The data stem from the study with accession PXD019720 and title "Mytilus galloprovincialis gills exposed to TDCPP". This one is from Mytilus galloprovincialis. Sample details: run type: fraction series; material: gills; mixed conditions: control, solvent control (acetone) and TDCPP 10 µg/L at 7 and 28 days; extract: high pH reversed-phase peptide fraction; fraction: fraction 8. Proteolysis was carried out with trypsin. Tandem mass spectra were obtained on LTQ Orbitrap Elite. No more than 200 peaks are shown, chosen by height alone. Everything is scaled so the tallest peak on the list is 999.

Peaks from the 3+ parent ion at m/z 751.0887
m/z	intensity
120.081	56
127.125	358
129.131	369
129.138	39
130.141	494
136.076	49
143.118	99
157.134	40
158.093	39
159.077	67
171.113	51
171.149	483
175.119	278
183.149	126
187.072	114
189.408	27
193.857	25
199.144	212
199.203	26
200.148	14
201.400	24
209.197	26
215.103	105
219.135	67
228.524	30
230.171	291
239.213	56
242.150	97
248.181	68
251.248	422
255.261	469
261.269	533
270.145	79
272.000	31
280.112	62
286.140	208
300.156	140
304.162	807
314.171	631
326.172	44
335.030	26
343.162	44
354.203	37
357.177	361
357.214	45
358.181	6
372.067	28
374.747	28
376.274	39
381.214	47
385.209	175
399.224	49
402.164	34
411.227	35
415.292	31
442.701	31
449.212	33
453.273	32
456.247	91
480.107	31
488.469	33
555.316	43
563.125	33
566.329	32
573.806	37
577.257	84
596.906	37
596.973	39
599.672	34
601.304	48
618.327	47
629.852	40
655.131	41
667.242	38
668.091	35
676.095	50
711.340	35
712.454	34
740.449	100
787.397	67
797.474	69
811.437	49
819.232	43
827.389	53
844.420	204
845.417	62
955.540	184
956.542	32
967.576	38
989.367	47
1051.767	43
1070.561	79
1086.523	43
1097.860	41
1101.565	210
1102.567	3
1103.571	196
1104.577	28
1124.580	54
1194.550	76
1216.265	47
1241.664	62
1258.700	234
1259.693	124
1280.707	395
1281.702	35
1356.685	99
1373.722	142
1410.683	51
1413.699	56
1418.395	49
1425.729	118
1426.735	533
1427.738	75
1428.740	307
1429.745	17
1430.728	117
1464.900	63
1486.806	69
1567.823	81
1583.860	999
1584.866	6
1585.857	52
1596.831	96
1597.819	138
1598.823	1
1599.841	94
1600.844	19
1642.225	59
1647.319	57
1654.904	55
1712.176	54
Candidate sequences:
* VVDALGIPIDGK[TMT6plex]GPLGTDER (99%)
Precursor error: +0.9 ppm; Intensity explained: 50%; Bond coverage: 13 of 19; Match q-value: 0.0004; Protein: ATP synthase subunit alpha (MGAL_10B056553, A0A8B6CRC1); Protein positions: 148-167; Precursor neutral mass: 2250.244 Da
Fragment annotation:
m/z 127.125: reporter ion
m/z 129.131: reporter ion
m/z 129.138: reporter ion
m/z 130.141: reporter ion
m/z 158.093: y(1)-NH3
m/z 171.149: a(2)
m/z 175.119: y(1)
m/z 199.144: b(2)
m/z 200.148: b(2) iso1
m/z 230.171: tag ion
m/z 242.150: internal ALG
m/z 286.140: internal VDA
m/z 300.156: internal DAL
m/z 304.162: y(2)
m/z 314.171: b(3)
m/z 326.172: internal PID
m/z 357.177: internal DALG
m/z 357.214: a(4)
m/z 358.181: internal DALG iso1
m/z 385.209: b(4)
m/z 399.224: internal VDAL
m/z 402.164: y(3)-NH3
m/z 555.316: b(6)
m/z 577.257: y(5)
m/z 629.852: y(10)(2+)
m/z 740.449: internal PIDGK[TMT6plex]
m/z 787.397: y(7)
m/z 797.474: internal PIDGK[TMT6plex]G
m/z 827.389: y(8)-NH3
m/z 844.420: y(8)
m/z 845.417: y(8) iso1
m/z 1241.664: y(10)-NH3
m/z 1258.700: y(10)
m/z 1259.693: y(10) iso1
m/z 1373.722: y(11)
m/z 1486.806: y(12)
m/z 1583.860: y(13)
m/z 1584.866: y(13) iso1